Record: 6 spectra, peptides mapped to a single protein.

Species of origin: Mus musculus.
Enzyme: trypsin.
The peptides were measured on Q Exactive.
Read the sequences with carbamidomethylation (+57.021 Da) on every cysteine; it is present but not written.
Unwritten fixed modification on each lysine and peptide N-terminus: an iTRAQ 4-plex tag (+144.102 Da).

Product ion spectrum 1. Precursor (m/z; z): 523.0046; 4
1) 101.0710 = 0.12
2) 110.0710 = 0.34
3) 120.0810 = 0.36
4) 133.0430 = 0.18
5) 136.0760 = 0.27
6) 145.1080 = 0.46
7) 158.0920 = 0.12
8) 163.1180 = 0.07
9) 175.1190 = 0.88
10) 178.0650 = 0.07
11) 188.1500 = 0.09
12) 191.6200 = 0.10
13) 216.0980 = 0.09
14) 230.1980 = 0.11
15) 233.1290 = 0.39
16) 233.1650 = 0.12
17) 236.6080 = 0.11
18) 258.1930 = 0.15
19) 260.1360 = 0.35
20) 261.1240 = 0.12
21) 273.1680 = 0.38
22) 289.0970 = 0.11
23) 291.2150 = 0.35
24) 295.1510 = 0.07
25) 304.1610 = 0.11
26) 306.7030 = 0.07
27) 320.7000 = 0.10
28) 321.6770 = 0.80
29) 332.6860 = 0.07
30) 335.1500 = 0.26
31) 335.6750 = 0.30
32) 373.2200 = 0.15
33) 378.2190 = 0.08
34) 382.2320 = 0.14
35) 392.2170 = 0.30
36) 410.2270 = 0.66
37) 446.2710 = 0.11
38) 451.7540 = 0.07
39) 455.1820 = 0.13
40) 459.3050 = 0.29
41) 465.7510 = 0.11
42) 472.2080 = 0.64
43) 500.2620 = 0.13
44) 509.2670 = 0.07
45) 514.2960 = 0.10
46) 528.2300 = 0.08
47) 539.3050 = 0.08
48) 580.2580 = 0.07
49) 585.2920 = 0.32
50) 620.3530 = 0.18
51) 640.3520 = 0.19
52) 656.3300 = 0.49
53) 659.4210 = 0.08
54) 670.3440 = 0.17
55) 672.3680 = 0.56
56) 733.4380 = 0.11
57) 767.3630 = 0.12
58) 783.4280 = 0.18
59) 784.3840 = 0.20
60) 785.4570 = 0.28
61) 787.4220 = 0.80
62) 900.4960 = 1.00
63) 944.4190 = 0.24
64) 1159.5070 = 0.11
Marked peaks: 101.0710 = imm(Q) | 110.0710 = imm(H) | 120.0810 = imm(F) | 133.0430 = imm(C(cam)) | 136.0760 = imm(Y) | 145.1080 = tag ion | 158.0920 = y1-NH3 | 175.1190 = y1 | 216.0980 = internal SQ | 233.1290 = internal PY-CO | 236.6080 = y3++ | 261.1240 = internal PY | 273.1680 = b1 | 289.0970 = internal QC | 335.1500 = y2 | 335.6750 = b4++ | 382.2320 = a2 | 392.2170 = b5++ | 410.2270 = b2 | 455.1820 = y3-NH3 | 465.7510 = b6++ | 472.2080 = y3 | 500.2620 = b7-H2O++ | 509.2670 = b7++ | 528.2300 = y8-NH3++ | 580.2580 = y9++ | 585.2920 = y4 | 656.3300 = y5 | 670.3440 = b4 | 767.3630 = y6-NH3 | 783.4280 = b5 | 784.3840 = y6 | 944.4190 = y7 | 1159.5070 = y9
Proposed peptide: QHPYLFSQCQAIHCR
Match confidence: confident, 99%

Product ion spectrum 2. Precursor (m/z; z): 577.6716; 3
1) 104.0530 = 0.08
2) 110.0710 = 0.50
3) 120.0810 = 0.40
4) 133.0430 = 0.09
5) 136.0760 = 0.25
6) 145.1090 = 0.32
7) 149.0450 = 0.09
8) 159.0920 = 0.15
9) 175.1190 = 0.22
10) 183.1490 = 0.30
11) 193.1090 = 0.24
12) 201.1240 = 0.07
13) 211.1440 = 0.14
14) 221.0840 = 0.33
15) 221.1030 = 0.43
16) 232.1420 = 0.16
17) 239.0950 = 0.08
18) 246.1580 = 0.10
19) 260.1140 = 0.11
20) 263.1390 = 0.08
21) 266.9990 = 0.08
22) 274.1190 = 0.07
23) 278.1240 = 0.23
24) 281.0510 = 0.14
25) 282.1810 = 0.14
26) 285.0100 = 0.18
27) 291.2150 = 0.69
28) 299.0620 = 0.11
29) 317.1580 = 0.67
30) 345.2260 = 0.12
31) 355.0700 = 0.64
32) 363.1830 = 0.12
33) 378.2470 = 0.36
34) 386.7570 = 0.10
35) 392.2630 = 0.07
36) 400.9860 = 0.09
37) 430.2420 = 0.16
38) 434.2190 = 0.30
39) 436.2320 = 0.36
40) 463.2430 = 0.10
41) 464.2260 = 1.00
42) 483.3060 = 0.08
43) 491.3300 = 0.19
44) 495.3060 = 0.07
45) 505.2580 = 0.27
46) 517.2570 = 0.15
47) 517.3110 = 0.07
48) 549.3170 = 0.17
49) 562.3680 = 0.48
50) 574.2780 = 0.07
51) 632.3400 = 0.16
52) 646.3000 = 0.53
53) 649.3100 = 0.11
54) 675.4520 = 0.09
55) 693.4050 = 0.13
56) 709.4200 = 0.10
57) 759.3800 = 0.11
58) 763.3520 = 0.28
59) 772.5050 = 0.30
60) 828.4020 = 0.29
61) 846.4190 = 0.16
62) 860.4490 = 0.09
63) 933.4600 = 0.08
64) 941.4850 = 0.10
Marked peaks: 104.0530 = imm(M) | 145.1090 = tag ion | 282.1810 = internal PIA | 291.2150 = y1 | 378.2470 = y2 | 386.7570 = y6++ | 491.3300 = y3 | 517.2570 = b4 | 562.3680 = y4 | 646.3000 = b5 | 675.4520 = y5 | 759.3800 = b6 | 772.5050 = y6 | 828.4020 = b7-H2O | 846.4190 = b7 | 941.4850 = b8-H2O
Proposed peptide: GSPMEISLPIALSK
Match confidence: confident, 99%

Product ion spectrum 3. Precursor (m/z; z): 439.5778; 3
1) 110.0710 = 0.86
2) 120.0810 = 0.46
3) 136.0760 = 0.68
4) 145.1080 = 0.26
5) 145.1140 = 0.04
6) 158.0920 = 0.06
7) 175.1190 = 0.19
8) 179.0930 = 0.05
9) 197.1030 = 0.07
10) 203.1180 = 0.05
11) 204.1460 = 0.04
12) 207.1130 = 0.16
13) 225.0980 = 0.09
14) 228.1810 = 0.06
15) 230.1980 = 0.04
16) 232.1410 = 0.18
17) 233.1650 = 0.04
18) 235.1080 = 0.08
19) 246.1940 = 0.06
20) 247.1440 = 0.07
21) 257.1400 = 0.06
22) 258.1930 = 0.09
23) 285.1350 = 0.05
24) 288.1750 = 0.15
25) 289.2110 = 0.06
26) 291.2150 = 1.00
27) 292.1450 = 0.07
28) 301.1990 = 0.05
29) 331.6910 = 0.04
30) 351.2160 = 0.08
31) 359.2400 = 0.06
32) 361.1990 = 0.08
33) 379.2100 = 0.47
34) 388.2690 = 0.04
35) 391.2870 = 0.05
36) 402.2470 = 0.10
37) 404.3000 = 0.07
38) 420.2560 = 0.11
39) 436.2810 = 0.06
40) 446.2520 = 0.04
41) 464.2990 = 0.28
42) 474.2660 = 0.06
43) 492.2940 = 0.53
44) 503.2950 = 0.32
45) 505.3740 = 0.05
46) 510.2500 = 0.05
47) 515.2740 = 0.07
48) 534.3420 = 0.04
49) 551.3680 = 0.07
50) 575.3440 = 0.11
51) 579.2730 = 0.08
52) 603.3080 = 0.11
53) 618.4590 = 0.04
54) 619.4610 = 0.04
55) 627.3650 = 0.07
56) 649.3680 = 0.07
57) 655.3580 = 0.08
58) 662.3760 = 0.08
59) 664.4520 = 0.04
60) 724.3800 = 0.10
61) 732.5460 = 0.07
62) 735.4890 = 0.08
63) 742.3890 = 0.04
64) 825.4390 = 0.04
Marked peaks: 110.0710 = imm(H) | 120.0810 = imm(F) | 136.0760 = imm(Y) | 145.1080 = tag ion | 197.1030 = internal SH-CO | 204.1460 = a1 | 225.0980 = internal SH | 232.1410 = b1 | 257.1400 = internal HF-CO | 285.1350 = internal HF | 288.1750 = y3++ | 291.2150 = y1 | 331.6910 = y4++ | 351.2160 = a2 | 361.1990 = b2-H2O | 379.2100 = b2 | 464.2990 = a3 | 492.2940 = b3 | 575.3440 = y3 | 627.3650 = a4 | 655.3580 = b4 | 662.3760 = y4 | 724.3800 = b5-H2O | 742.3890 = b5 | 825.4390 = y5
Proposed peptide: SFLYSHFK
Match confidence: confident, 99%

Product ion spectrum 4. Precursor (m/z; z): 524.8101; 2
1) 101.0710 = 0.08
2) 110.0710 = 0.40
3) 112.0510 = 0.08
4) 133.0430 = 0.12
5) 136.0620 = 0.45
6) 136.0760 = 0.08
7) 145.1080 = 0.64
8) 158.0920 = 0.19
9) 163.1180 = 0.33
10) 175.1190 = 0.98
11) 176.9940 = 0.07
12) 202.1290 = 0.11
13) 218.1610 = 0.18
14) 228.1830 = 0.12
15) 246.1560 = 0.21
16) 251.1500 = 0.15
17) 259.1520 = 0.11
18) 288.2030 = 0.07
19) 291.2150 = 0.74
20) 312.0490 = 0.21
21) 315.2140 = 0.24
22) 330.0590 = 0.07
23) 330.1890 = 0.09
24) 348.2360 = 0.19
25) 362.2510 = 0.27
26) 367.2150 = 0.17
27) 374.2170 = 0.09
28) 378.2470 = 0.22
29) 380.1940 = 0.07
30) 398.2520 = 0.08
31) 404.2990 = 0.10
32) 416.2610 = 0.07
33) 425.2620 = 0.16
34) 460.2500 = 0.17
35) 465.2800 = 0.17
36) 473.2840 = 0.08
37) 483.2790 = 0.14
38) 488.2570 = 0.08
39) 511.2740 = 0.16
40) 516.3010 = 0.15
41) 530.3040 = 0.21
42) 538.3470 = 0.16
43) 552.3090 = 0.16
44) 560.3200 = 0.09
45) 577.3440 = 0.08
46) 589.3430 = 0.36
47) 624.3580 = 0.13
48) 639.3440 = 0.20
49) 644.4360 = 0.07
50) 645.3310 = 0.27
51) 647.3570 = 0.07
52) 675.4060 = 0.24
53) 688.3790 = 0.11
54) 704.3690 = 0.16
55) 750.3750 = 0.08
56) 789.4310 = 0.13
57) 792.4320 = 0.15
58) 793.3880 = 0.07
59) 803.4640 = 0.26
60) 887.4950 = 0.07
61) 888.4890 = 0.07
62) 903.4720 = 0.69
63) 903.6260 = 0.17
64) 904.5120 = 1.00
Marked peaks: 101.0710 = imm(Q) | 110.0710 = imm(H) | 145.1080 = tag ion | 158.0920 = y1-NH3 | 175.1190 = y1 | 218.1610 = a1 | 246.1560 = b1 | 288.2030 = y2 | 374.2170 = b2 | 425.2620 = y3 | 483.2790 = a3 | 511.2740 = b3 | 516.3010 = precursor-NH3++ | 538.3470 = y4 | 624.3580 = b4 | 675.4060 = y5 | 803.4640 = y6
Proposed peptide: TQHLHLR
Match confidence: confident, 99%

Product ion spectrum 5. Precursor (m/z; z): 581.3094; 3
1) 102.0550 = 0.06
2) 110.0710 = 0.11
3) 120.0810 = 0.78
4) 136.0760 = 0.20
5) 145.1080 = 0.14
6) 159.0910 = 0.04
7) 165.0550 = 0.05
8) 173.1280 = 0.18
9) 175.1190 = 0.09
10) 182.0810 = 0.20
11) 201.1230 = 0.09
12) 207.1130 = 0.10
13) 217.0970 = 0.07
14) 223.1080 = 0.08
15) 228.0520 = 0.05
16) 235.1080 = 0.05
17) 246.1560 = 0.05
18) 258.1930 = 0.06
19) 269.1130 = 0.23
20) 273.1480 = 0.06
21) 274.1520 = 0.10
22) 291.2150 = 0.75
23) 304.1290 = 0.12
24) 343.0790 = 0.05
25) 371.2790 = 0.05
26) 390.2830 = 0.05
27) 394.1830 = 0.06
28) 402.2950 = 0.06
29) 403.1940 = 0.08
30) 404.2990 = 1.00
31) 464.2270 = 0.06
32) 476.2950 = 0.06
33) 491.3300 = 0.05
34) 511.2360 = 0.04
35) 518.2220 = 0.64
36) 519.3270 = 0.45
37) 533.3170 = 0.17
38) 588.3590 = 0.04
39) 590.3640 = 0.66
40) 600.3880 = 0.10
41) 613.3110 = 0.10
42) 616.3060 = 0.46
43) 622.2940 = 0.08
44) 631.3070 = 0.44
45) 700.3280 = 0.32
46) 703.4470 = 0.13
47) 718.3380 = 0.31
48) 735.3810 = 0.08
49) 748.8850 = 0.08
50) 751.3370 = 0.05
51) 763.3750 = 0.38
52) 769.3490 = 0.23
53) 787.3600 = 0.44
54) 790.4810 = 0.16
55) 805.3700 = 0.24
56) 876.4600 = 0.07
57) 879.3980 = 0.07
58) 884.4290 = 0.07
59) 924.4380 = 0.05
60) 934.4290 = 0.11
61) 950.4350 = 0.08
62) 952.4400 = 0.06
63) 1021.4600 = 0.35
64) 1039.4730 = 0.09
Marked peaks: 102.0550 = imm(E) | 120.0810 = imm(F) | 145.1080 = tag ion | 173.1280 = internal LS-CO | 201.1230 = internal LS | 207.1130 = internal SF-CO | 217.0970 = internal SF-H2O | 235.1080 = internal SF | 246.1560 = a1 | 274.1520 = b1 | 291.2150 = y1 | 403.1940 = b2 | 404.2990 = y2 | 518.2220 = b3 | 519.3270 = y3 | 590.3640 = y4 | 631.3070 = b4 | 700.3280 = b5-H2O | 703.4470 = y5 | 718.3380 = b5 | 787.3600 = b6-H2O | 790.4810 = y6 | 805.3700 = b6 | 924.4380 = a7 | 934.4290 = b7-H2O | 952.4400 = b7 | 1021.4600 = b8-H2O | 1039.4730 = b8
Proposed peptide: EEDLSSFSIADLK
Match confidence: confident, 99%

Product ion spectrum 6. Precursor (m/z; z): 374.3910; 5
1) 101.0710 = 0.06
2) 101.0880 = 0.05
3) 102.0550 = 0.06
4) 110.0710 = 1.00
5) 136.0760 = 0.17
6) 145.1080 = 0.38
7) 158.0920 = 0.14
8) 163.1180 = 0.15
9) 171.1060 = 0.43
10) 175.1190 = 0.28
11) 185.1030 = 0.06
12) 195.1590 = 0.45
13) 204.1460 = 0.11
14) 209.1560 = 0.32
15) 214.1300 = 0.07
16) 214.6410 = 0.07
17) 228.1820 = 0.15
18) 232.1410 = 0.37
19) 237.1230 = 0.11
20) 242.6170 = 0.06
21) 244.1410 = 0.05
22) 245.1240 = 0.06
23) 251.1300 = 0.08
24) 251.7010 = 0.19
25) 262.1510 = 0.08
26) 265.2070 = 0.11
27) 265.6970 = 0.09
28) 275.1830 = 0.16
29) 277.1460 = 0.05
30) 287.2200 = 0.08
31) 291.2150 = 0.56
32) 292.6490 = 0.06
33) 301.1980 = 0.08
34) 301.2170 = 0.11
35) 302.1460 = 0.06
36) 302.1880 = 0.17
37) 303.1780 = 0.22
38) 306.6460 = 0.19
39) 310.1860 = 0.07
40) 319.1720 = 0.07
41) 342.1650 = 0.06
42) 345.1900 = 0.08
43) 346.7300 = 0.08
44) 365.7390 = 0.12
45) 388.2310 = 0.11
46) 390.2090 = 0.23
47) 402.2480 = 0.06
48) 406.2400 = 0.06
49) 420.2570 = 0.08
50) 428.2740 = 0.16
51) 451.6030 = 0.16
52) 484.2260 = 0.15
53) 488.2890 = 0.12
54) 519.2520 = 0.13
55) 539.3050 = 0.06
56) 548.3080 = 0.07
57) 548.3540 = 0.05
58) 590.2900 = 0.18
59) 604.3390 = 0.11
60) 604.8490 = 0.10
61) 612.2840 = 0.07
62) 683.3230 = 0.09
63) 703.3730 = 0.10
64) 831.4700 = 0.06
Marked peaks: 101.0710 = imm(Q) | 102.0550 = imm(E) | 110.0710 = imm(H) | 136.0760 = imm(Y) | 145.1080 = tag ion | 185.1030 = b2++ | 204.1460 = a1 | 214.6410 = y2++ | 232.1410 = b1 | 242.6170 = b3++ | 291.2150 = y1 | 306.6460 = b4++ | 342.1650 = b5++ | 428.2740 = y2 | 484.2260 = b3 | 539.3050 = y3-H2O | 612.2840 = b4 | 683.3230 = b5
Proposed peptide: SHDQAVHTYQEHK
Match confidence: confident, 99%

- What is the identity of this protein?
  Leukotriene A-4 hydrolase (Lta4h, P24527).

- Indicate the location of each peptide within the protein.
  TQHLHLR (19-25), GSPMEISLPIALSK (84-97), QHPYLFSQCQAIHCR (128-142), SFLYSHFK (427-434), EEDLSSFSIADLK (481-493), SHDQAVHTYQEHK (581-593).

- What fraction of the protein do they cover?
  Coverage = 70/611 residues = 11%.